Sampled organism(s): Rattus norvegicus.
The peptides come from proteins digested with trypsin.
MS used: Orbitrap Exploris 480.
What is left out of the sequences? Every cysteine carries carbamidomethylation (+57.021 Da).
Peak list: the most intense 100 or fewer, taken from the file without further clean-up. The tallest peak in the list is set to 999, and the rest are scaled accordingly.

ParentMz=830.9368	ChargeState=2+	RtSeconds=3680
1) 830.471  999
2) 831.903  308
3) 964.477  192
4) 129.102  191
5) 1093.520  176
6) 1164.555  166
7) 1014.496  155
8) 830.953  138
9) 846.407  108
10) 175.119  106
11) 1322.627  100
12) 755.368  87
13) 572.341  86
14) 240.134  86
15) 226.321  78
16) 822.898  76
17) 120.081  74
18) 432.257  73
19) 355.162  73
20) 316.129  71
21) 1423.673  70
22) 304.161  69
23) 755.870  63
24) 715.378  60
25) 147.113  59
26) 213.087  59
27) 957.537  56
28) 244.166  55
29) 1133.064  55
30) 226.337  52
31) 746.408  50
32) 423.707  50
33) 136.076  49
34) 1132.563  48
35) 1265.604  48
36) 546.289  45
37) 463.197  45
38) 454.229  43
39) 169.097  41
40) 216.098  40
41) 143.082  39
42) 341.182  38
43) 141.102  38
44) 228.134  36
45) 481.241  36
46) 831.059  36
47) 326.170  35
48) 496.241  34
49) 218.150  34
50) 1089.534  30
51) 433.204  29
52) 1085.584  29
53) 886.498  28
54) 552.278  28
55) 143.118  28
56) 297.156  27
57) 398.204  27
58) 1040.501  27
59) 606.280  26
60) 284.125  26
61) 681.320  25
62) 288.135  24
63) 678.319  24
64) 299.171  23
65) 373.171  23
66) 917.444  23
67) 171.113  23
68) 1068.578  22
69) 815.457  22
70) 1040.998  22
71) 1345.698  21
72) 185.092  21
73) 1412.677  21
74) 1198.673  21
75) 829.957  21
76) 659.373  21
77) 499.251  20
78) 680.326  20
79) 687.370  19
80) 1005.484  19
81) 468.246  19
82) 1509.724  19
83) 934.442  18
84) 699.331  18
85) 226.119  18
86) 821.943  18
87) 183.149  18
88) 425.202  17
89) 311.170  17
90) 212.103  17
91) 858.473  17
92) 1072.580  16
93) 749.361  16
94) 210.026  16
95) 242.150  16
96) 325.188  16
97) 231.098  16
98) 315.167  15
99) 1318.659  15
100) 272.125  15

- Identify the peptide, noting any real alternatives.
  EWFLQAAKDPSAVAK
Reliability: 98%

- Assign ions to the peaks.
  129.102 y1-H2O, 846.407 b7, 572.341 y6, 120.081 immonium F, 316.129 b2, 147.113 y1, 957.537 y10, 463.197 b3, 218.150 y2, 1089.534 b9, 1085.584 y11, 886.498 y9, 288.135 a2, 1068.578 y11-NH3, 815.457 y8, 1198.673 y12, 687.370 y7

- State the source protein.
  Glucose-6-phosphate isomerase (Gpi, Q6P6V0), residues 227 to 241.

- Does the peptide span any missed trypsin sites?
  Missed cleavages: 1; C-terminal to K8.

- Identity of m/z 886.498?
  At m/z 886.498: y9, corresponding to the last 9 residues (AKDPSAVAK), charge 1+.